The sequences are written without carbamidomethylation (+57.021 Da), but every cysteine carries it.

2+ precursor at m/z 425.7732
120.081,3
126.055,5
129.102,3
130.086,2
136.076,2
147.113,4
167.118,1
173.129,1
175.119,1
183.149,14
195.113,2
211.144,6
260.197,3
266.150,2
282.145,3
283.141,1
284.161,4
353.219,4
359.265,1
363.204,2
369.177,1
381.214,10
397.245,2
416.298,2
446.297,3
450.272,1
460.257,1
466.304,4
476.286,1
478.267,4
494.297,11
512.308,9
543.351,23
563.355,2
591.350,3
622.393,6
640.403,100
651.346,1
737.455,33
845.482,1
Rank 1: LPPPSVLK (0.99)
PTMs: none
Molecular formula: C41H71N9O10
Calculated monoisotopic mass: 849.5324 Da
Precursor mass error: -0.6 ppm
Intensity explained: 86%
Backbone bonds with an ion: 7 of 7
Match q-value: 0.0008
Neutral mass: 849.532 Da
Fragment ions: y1-H2O = 129.102 | y1-NH3 = 130.086 | y1 = 147.113 | internal-PP-CO = 167.118 | a2 = 183.149 | internal-PP = 195.113 | b2 = 211.144 | y2 = 260.197 | internal-PSV-H2O = 266.150 | internal-PPS = 282.145 | internal-PSV = 284.161 | y3 = 359.265 | internal-PPSV = 381.214 | internal-PSVL = 397.245 | y4 = 446.297 | internal-PPPSV = 478.267 | internal-PPSVL = 494.297 | y5 = 543.351 | a6 = 563.355 | b6 = 591.350 | y6-H2O = 622.393 | y6 = 640.403 | y7 = 737.455

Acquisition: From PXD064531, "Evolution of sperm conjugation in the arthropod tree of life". The sample: organism: Cuerna striata; material: spermatostyles (pooled from several males); extract: SDS-PAGE gel slice, in-gel tryptic digest; fraction: gel slice 3. The proteins were cleaved with trypsin. Data were collected on Orbitrap Fusion Lumos.